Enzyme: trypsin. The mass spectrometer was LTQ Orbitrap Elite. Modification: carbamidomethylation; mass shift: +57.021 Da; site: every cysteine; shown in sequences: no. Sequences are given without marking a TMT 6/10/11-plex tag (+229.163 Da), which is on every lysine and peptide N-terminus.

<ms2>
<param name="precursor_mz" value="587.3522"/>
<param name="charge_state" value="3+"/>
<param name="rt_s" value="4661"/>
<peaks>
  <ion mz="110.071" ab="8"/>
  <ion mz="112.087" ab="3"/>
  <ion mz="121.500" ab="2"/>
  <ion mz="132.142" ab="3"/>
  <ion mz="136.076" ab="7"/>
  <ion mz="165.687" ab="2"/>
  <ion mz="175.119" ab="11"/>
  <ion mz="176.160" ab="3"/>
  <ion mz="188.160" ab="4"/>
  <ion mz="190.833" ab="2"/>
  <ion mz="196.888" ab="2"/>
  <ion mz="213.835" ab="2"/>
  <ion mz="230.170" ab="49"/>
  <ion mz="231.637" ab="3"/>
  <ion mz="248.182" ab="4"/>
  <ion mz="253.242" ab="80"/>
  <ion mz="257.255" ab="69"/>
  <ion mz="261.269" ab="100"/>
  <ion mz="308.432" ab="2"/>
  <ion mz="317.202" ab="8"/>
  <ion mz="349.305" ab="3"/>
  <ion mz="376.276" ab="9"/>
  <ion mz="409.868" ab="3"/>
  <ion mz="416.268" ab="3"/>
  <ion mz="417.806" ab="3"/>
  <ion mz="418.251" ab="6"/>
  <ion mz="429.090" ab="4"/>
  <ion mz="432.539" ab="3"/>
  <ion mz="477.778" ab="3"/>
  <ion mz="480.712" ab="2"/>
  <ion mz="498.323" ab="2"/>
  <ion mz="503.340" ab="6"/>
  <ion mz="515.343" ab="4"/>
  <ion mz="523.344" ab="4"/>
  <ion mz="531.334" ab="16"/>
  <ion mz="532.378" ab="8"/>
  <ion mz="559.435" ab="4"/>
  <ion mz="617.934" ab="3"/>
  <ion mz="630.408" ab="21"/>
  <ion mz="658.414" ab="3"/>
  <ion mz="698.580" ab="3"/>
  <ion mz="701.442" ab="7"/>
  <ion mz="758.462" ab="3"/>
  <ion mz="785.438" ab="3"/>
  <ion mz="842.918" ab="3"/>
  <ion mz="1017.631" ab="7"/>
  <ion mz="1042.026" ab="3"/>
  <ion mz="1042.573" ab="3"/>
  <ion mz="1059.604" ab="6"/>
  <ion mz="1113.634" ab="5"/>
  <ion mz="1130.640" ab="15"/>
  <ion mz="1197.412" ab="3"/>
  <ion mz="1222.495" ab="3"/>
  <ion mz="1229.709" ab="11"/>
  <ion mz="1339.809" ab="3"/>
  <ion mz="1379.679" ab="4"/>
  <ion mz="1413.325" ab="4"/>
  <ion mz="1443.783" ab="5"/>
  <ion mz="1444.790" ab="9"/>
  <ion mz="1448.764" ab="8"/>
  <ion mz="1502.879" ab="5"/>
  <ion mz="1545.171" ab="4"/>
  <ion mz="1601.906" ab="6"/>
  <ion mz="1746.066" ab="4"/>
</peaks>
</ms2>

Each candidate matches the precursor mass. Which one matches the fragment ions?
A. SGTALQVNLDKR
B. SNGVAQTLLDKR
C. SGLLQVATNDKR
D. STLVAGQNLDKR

Chosen: D (STLVAGQNLDKR). Matched b and y ions per candidate: 4 for A, 4 for B, 4 for C and 12 for D.

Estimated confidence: 99%
Fragment annotation:
  175.119 y1
  532.378 y2
  1059.604 y7
  1130.640 y8
  1229.709 y9
  317.202 b1
  418.251 b2
  531.334 b3
  630.408 b4
  701.442 b5
  758.462 b6
  1113.634 b9
  1042.573 y7-NH3
  503.340 a3
  112.087 R-NH3 immonium
  230.170 cleaved tag